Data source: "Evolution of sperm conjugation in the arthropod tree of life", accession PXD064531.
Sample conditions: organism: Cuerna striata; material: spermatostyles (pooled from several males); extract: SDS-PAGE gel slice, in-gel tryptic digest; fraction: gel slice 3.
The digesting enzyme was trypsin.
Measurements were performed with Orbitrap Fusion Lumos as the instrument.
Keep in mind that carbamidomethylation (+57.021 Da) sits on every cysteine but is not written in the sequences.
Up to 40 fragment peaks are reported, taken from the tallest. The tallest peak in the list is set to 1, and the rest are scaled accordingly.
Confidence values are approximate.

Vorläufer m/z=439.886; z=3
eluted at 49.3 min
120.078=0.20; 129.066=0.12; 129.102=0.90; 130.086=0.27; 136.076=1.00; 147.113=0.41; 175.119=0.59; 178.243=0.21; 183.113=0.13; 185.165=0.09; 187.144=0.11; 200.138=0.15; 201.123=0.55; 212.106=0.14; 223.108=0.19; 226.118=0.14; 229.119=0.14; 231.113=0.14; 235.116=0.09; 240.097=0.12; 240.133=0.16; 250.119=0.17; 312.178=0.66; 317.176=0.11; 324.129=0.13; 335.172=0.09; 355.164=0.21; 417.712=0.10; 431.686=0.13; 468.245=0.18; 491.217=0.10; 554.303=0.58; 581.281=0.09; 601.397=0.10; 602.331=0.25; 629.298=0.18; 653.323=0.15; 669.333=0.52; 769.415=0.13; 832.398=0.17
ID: EKDLYDLEHR (99%)
Modified residues: none | Calculated mass: 1316.6361 Da | Share of listed intensity explained: 51% | Cleavages seen: 5 of 9 | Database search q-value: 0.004 | Protein: ODAD1 central coiled coil region domain-containing protein (g.31973, A0A1B6H0E5) | Position in protein: 193-202 | Precursor neutral mass: 1316.636 Da | Residues the ladder does not order: E1-L4, L7-E8
Peak labels:
136.076	Imm-Y
175.119	y1
201.123	internal DL-28
212.106	y3-18(2+)
229.119	internal DL
235.116	b4-17(2+)
240.133	b2-18
312.178	y2
335.172	y5(2+)
355.164	b3-18
468.245	b4-18
554.303	y4
669.333	y5
832.398	y6